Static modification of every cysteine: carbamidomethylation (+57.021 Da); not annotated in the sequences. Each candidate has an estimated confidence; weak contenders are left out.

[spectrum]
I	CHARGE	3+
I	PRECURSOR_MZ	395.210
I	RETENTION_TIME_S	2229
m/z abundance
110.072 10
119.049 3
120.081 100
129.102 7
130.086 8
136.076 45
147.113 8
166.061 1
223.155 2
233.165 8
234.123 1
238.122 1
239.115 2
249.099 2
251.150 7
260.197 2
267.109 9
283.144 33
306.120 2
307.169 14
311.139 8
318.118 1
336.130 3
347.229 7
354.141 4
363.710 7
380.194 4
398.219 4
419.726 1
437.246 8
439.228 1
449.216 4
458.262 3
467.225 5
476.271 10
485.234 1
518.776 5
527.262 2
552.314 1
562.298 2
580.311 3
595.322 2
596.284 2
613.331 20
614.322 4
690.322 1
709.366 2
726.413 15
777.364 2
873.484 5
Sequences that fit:
* FYFLHESLK (confidence 0.99)
PTMs: none
Calculated mass: 1182.6073 Da
Cleavages seen: 8 of 8
Annotated peaks: 120.081: imm. F, 136.076: imm. Y, 283.144: a2, 613.331: y5, 726.413: y6, 307.169: y5(2+), 110.072: imm. H, 476.271: y4, 267.109: int HE, 311.139: b2, 147.113: y1, 130.086: y1-NH3, 437.246: y7(2+), 347.229: y3, 129.102: y1-H2O, 363.710: y6(2+), 251.150: int LH, 873.484: y7, 467.225: int LHES, 518.776: y8(2+), 354.141: int HES, 398.219: int FLH, 380.194: int LHE, 458.262: y4-H2O, 336.130: int HES-H2O, 527.262: int FLHE, 223.155: int LH-CO, 249.099: int HE-H2O, 595.322: y5-H2O, 260.197: y2, 239.115: int HE-CO

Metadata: The sample under study is from Homo sapiens. Frag. method: HCD.